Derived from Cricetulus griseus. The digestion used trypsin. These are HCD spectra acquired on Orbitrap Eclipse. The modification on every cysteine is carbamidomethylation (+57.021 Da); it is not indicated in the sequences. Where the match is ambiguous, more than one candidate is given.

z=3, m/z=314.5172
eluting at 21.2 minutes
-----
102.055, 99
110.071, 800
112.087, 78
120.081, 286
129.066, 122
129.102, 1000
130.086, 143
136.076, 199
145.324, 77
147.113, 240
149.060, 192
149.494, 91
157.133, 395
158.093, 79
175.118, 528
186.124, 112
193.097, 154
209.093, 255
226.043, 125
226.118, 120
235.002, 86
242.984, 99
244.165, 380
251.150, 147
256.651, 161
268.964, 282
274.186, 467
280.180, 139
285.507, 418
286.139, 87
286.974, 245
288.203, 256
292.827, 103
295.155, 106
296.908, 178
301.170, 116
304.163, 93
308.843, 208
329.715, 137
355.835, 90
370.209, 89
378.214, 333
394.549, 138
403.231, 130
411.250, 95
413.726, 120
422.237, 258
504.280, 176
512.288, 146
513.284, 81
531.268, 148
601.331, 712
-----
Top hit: QVLPTVER
Posterior probability: 0.75
Next best: KLAEPVER (confidence 0.25)
Different peptides fit this precursor.
Precursor neutral mass: 940.530 Da
Fragment assignments, assuming the first: {"y_5": 601.33, "y_1": 175.12, "p-NH3^3": 308.84, "y_4": 504.28, "y_3": 403.23, "y_5^2": 301.17, "imm(E)": 102.06, "y_2": 304.16, "y_1-NH3": 158.09, "imm(R-NH3)": 112.09}